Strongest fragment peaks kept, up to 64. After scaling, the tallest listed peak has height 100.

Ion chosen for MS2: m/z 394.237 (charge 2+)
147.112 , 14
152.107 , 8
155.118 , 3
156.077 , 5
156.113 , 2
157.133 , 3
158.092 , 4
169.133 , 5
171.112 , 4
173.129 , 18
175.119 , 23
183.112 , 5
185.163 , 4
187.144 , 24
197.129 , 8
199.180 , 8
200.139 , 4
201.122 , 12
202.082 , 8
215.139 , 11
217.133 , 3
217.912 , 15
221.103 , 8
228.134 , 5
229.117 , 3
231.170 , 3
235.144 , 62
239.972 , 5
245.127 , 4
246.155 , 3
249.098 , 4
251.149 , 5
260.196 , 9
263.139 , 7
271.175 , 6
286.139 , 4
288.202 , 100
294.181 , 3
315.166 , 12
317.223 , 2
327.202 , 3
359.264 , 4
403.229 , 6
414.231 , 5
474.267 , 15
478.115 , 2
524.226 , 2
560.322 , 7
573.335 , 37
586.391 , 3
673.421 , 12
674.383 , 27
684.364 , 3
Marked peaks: 175.119 y1, 288.202 y2, 403.229 y3, 474.267 y4, 573.335 y5, 674.383 y6, 215.139 b2, 158.092 y1-NH3, 271.175 y2-NH3, 197.129 b2-H2O, 187.144 a2, 171.112 VA internal, 173.129 TV-CO internal, 183.112 TV-H2O internal, 201.122 TV internal, 229.117 DI internal, 286.139 VAD internal
Best candidate: LTVADIR, secure
Monoisotopic mass: 786.4600 Da
Intensity explained: 55%
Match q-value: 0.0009
Neutral mass: 786.459 Da
Residues whose order the peaks leave open: none

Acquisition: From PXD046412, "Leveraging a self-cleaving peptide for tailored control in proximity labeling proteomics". Source organism: Homo sapiens. Peptides were produced with trypsin as the protease. Instrument of acquisition: Q Exactive HF. The software merged each recognised isotope cluster into one peak at charge 1.